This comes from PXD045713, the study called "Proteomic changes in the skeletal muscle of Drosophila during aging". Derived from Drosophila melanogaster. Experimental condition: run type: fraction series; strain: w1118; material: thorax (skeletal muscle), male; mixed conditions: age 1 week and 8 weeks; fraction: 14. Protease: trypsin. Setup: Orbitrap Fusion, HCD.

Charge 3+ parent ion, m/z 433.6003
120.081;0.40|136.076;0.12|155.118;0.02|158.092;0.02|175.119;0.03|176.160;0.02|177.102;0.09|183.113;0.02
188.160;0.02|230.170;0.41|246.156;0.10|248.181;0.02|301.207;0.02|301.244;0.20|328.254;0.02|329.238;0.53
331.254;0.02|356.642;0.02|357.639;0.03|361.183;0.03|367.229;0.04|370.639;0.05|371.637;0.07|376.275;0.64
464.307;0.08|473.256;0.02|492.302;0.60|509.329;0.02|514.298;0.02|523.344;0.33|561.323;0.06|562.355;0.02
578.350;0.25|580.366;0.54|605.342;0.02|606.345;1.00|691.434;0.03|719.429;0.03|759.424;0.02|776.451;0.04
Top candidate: (tmt)-VYNIGFK(tmt) - firm
Molecular formula: C57[13C]8H101N11[15N]2O14 | Theoretical neutral mass: 1297.7800 Da | Precursor mass error: -0.7 ppm | Backbone bonds with an ion: 6 of 6 | Order taken from the database: none
Peak assignments:
m/z 376.28: y1
m/z 523.34: y2
m/z 580.37: y3
m/z 329.24: b1
m/z 492.30: b2
m/z 606.35: b3
m/z 719.43: b4
m/z 776.45: b5
m/z 562.36: y3-H2O
m/z 759.42: b5-NH3
m/z 301.24: a1
m/z 464.31: a2
m/z 578.35: a3
m/z 691.43: a4
m/z 120.08: imm. F
m/z 136.08: imm. Y
m/z 230.17: whole tag